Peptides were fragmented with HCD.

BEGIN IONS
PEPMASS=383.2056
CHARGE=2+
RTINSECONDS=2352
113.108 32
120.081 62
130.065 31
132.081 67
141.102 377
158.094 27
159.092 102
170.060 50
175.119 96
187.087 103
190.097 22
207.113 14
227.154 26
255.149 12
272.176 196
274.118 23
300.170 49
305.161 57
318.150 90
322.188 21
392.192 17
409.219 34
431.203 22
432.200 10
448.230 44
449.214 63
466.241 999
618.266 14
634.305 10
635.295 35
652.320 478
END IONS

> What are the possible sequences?
LWGSFR (almost certain, 99%)

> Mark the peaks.
y1	175.119
y2	322.188
y3	409.219
y4	466.241
y5	652.320
b2	300.170
y1-NH3	158.094
y2-NH3	305.161
y3-NH3	392.192
y4-H2O	448.230
y4-NH3	449.214
y5-H2O	634.305
y5-NH3	635.295
y5-NH3^2	318.150
a2	272.176
imm. F	120.081
imm. W	159.092

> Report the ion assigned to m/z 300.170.
The ion at m/z 300.170 is b2, corresponding to the first 2 residues (LW), charge 1+.

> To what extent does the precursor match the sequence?
The calculated m/z equals 383.2058; accordingly, the error equals -0.4 ppm.